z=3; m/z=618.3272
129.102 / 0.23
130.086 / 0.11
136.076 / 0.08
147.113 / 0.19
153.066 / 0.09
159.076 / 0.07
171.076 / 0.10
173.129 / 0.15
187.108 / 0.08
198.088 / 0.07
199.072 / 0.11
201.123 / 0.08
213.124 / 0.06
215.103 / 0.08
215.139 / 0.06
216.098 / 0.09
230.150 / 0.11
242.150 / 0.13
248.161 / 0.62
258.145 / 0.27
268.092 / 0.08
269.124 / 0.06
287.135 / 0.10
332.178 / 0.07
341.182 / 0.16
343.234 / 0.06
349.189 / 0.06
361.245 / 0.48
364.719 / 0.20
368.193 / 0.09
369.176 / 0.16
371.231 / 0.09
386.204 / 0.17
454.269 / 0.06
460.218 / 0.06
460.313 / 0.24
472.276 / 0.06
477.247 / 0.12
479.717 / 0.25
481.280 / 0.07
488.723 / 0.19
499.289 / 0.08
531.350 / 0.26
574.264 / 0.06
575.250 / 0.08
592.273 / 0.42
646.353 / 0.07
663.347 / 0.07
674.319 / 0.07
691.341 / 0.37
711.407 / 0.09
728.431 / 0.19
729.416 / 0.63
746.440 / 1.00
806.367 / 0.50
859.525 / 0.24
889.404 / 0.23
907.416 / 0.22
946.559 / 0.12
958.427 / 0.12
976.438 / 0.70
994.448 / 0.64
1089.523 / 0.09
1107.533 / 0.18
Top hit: KGYQDVDTSLQSAVITK
Confidence: 99%
Mods: none; Formula: C80H133N21O29; Theoretical neutral mass: 1851.9578 Da; Matched intensity: 86%; Backbone bonds with an ion: 13 of 16; From protein: P2X purinoceptor 5 (P2RX5, Q93086); Protein's organism: Homo sapiens
Labelled peaks: y1-H2O (129.102); y1-NH3 (130.086); immonium Y (136.076); y1 (147.113); SA internal (159.076); SL-CO internal (173.129); DV-CO internal (187.108); QS-H2O internal (198.088); SL internal (201.123); DV internal (215.103); IT internal (215.139); QS internal (216.098); y2-H2O (230.150); LQ internal (242.150); y2 (248.161); SAV internal (258.145); QSA-H2O internal (269.124); QSA internal (287.135); y3-H2O (343.234); b3 (349.189); y3 (361.245); y7-H2O 2+ (364.719); SAVI internal (371.231); QSAV internal (386.204); b4-NH3 (460.218); y4 (460.313); b4 (477.247); b9-H2O 2+ (488.723); y5 (531.350); b5-H2O (574.264); b5-NH3 (575.250); b5 (592.273); a6 (663.347); b6-NH3 (674.319); b6 (691.341); y7-H2O (728.431); y7-NH3 (729.416); y7 (746.440); b7 (806.367); y8 (859.525); b8-H2O (889.404); b8 (907.416); y9 (946.559); b9-H2O (976.438); b9 (994.448); b10-H2O (1089.523); b10 (1107.533)

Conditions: Species sampled: Homo sapiens. Proteins were proteolysed with trypsin. Fragmentation: HCD.